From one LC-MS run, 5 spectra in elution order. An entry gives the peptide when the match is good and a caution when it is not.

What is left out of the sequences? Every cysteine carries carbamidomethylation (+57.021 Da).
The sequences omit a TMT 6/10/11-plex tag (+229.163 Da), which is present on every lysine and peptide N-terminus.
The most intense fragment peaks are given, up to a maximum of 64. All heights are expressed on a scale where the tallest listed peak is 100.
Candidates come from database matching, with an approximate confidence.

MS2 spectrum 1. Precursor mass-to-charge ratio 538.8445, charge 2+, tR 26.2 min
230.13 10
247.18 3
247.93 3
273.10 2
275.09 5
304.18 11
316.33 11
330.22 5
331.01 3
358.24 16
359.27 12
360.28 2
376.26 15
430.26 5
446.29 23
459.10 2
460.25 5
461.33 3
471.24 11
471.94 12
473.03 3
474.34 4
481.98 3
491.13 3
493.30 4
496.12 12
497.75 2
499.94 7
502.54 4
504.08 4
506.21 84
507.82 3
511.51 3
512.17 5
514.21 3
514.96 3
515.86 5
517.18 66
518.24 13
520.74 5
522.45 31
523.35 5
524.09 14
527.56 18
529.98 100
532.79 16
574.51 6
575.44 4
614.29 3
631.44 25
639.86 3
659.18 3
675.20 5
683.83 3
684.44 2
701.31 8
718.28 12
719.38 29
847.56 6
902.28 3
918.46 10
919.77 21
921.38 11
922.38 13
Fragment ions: nothing assigned
Peptide call: none found

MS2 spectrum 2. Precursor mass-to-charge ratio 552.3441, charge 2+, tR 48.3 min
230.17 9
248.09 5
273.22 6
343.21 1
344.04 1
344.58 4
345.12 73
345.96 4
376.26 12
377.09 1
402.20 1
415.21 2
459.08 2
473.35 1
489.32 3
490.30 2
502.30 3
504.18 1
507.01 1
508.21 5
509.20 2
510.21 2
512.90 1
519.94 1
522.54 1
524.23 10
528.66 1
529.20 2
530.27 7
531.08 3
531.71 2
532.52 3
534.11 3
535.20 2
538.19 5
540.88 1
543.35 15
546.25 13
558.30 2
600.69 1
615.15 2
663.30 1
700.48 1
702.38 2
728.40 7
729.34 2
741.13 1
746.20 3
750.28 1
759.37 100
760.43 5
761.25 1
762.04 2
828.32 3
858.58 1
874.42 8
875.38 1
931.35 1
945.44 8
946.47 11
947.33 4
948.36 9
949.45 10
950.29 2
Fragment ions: nothing assigned
Peptide call: unassigned

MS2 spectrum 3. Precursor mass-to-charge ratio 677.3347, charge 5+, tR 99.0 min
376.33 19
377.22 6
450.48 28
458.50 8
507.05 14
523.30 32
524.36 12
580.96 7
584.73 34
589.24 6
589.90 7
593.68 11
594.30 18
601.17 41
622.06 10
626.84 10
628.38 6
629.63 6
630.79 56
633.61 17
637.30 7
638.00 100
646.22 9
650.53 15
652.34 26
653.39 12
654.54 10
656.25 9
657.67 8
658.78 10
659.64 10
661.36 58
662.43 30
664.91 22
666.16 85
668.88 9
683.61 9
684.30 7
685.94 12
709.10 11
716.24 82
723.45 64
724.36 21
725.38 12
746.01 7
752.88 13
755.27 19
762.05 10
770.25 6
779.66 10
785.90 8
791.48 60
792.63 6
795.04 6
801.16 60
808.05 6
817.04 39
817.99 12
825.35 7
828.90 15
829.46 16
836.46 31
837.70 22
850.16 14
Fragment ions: nothing assigned
Peptide call: unknown

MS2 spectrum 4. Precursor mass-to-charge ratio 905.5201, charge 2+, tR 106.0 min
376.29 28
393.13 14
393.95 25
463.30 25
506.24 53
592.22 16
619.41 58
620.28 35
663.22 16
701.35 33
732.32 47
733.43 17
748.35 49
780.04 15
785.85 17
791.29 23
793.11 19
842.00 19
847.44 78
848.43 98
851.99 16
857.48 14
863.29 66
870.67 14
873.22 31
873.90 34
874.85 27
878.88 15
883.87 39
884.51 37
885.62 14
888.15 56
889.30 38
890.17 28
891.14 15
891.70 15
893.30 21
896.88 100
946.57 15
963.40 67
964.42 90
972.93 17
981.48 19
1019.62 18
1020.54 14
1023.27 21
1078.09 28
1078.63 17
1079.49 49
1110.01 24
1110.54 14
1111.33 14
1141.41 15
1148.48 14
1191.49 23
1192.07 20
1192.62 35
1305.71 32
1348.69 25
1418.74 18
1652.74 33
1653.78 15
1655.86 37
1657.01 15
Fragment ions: nothing assigned
Peptide call: unknown

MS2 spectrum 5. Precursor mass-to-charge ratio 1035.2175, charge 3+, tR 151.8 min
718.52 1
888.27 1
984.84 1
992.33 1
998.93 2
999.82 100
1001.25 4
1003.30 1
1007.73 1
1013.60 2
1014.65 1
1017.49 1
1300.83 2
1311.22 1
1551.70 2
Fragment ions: nothing assigned
Peptide call: no confident match

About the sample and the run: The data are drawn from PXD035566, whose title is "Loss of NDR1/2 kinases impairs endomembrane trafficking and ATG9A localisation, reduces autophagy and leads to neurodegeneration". The sample was taken from Mus musculus. The study asks how loss of the kinases NDR1 and NDR2 in neurons affects brain proteostasis, endocytosis and autophagy. Hippocampi from five neuron-specific Ndr1/2 double knockout mice and five control littermates at postnatal day 20 were TMT 10-plex labelled and analysed for total proteome and phosphoproteome. Only two runs are deposited: one high-pH fraction of the total proteome acquired with two fragmentation methods. The digestion used trypsin. Spectra were recorded on Orbitrap Eclipse using CID fragmentation. The fragment scans are low resolution (about ±0.5 m/z).